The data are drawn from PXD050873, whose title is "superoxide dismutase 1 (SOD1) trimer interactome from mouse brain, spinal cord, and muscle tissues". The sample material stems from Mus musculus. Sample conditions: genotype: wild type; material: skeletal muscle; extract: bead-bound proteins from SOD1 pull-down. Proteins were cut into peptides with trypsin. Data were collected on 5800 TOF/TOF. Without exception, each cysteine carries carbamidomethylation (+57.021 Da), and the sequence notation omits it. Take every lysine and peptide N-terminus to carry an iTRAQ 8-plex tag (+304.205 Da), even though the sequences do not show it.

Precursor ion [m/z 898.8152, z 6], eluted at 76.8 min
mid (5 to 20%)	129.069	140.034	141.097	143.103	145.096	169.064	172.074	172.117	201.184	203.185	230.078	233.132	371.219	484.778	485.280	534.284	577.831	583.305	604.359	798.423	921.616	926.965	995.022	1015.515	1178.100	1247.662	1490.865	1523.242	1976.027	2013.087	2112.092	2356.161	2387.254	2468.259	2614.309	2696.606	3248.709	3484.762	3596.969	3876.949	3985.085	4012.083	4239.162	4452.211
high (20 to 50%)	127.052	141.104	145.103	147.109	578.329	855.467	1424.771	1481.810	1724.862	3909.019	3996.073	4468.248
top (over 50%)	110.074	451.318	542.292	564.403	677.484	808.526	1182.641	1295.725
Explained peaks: imm. H = 110.074, int. DN = 230.078, b4^2 = 371.219, y1 = 451.318, b6^2 = 484.778, b7^2 = 542.292, y2 = 564.403, b8-17^2 = 583.305, b3 = 604.359, y3 = 677.484, b12^2 = 798.423, y4 = 808.526, b5 = 855.467, y5 = 921.616, b14^2 = 926.965, b8 = 1182.641, b9 = 1295.725, b10 = 1424.771, b11 = 1481.810, b13 = 1724.862, b37^2 = 2356.161, b24-17 = 3248.709, b30 = 3909.019
Likeliest peptide: LGEHNIDVLEGNEQFINAAKIITHPNFNGNTLDNDIMLIK
Assignment confidence: 90%
Also possible: n/a
Chemical formula: C218[13C]21H384N63[15N]3O72S
Precursor error: -5.1 ppm
Bonds covered: 18 of 39
Protein: Trypsin (P00761)
Protein's organism: Sus scrofa
Measured neutral mass: 5386.848 Da